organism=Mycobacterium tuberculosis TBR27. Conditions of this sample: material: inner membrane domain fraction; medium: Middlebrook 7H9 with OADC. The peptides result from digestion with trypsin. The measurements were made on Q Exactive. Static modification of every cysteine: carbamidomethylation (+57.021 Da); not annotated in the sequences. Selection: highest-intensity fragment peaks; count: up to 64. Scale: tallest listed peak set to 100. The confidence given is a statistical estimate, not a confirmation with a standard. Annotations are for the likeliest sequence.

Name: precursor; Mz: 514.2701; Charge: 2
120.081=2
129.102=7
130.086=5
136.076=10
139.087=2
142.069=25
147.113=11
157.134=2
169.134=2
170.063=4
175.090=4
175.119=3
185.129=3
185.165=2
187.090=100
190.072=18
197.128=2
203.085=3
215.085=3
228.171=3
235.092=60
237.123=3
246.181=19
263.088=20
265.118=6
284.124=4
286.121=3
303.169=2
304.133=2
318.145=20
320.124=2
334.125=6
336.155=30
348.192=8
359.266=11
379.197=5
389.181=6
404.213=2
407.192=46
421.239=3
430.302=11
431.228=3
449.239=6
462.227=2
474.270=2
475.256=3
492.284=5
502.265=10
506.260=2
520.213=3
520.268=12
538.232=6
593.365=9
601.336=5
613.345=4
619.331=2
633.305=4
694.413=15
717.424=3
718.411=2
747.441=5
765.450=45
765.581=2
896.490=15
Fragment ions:
147.113	y1
246.181	y2
359.266	y3
430.302	y4
593.365	y5
694.413	y6
765.450	y7
896.490	y8
263.088	b2
334.125	b3
129.102	y1-H2O
130.086	y1-NH3
228.171	y2-H2O
747.441	y7-H2O
235.092	a2
286.121	MAT-H2O internal
304.133	MAT internal
318.145	ATY-H2O internal
336.155	ATY internal
348.192	YAI internal
407.192	ATYA internal
449.239	TYAI internal
136.076	imm(Y)
Call: MMATYAIVK (near certain)
Mods: none | Chemical formula: C46H78N10O12S2 | Monoisotopic mass: 1026.5242 Da | Error: +1.4 ppm | Explained intensity: 57% | Bond coverage: 8 of 8 | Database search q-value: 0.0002 | From protein: Large ribosomal subunit protein bL21 (rplU, A0A2I7W9M4) | Precursor neutral mass: 1026.526 Da | Residues whose order the peaks leave open: none